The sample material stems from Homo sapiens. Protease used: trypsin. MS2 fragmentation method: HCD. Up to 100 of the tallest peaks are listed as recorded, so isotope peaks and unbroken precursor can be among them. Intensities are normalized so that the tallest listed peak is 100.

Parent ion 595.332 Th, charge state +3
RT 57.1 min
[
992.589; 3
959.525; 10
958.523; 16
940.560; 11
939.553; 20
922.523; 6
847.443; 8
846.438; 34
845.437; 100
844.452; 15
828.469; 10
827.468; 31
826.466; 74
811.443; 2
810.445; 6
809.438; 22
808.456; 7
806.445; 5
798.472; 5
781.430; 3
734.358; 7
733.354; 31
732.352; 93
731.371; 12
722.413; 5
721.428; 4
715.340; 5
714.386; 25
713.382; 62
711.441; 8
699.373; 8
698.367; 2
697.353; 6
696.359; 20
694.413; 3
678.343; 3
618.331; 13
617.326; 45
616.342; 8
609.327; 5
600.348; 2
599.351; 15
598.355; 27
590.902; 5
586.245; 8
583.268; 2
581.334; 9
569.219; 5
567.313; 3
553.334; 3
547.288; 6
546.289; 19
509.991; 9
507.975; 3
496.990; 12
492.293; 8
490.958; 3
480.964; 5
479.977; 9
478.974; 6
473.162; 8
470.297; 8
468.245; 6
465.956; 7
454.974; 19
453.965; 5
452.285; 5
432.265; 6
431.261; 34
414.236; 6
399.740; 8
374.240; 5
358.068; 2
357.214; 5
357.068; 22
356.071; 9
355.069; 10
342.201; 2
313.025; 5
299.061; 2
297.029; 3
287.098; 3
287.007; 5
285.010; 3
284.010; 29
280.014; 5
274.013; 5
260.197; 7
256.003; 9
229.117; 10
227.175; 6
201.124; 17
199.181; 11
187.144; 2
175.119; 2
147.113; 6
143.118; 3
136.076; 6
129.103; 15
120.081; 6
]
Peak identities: 845.437 -> y8 | 732.352 -> y7 | 826.466 -> b7 | 713.382 -> b6 | 617.326 -> y6 | 431.261 -> y4 | 846.438 -> y8 13C | 827.468 -> b7 13C | 733.354 -> y7 13C | 714.386 -> b6 13C | 809.438 -> b7-NH3 | 696.359 -> b6-NH3 | 939.553 -> b8 | 546.289 -> y5 | 201.124 -> a2 | 958.523 -> y9 | 129.103 -> y1-H2O | 618.331 -> y6 13C | 199.181 -> IL-CO internal | 940.560 -> b8 13C | 828.469 -> b7 13C2 | 959.525 -> y9 13C | 229.117 -> b2 | 581.334 -> b5-H2O | 470.297 -> b4 | 847.443 -> y8 13C2 | 260.197 -> y2 | 808.456 -> b7-H2O | 734.358 -> y7 13C2 | 147.113 -> y1 | 810.445 -> b7-NH3 13C | 227.175 -> IL internal | 432.265 -> y4 13C | 922.523 -> b8-NH3 | 414.236 -> y4-NH3 | 547.288 -> y5 13C | 798.472 -> a7 | 452.285 -> b4-H2O | 357.214 -> b3 | 374.240 -> y3 | 287.098 -> N[Deamidated]GN internal | 342.201 -> LLD internal | 811.443 -> b7-NH3 13C2
Best candidate: DLKLENILLDAN[Deamidated]GNIK, confident, 99%
PTMs: deamidation on N12; Intensity explained: 68%; Backbone bonds with an ion: 13 of 15; Source protein: NUAK family SNF1-like kinase 2 (NUAK2, Q9H093); Location: 175-190; Protein's organism: Homo sapiens; Residues the ladder does not order: D1-L2, E5-N6